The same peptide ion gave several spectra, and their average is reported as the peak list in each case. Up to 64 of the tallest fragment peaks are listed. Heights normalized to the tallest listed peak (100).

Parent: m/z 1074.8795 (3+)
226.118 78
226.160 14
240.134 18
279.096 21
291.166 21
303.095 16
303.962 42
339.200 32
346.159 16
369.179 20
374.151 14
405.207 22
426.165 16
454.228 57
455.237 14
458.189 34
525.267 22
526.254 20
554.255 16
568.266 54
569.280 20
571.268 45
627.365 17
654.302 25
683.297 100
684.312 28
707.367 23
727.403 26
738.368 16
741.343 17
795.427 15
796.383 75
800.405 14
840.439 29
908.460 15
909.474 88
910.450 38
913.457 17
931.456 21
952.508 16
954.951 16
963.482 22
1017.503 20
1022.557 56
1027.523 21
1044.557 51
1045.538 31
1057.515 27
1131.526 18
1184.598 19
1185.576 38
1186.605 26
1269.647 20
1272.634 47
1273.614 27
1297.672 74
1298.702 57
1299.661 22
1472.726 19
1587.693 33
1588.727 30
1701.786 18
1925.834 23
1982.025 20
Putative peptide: DDLNIKTMIPGVPQIDAESYILIDYNSGK [0.99]
Modifications: none | Calculated mass: 3221.6166 Da | Explained intensity: 60% | Species: Escherichia coli | Order not fixed by the main ion series: D1-N4, K6-T7, P10-V12, P13-I15, A17-E18, S27-K29
Assigned peaks: 226.118 -> int(PQ), 279.096 -> int(DY), 291.166 -> y3, 339.200 -> int(PQI), 405.207 -> y4, 454.228 -> int(PQID), 455.237 -> y8(2+), 458.189 -> b4, 525.267 -> int(PQIDA), 554.255 -> b5-NH3, 568.266 -> y5, 571.268 -> b5, 654.302 -> int(PQIDAE), 683.297 -> y6, 684.312 -> y6 iso1, 796.383 -> y7, 800.405 -> b7, 909.474 -> y8, 913.457 -> b8-H2O, 931.456 -> b8, 954.951 -> y17-NH3(2+), 963.482 -> y17(2+), 1022.557 -> y9, 1027.523 -> b9-NH3, 1044.557 -> b9, 1185.576 -> y10, 1272.634 -> y11, 1297.672 -> b12, 1472.726 -> y13, 1587.693 -> y14

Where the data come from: The origin of the sample is Escherichia coli. The data were collected using HCD fragmentation.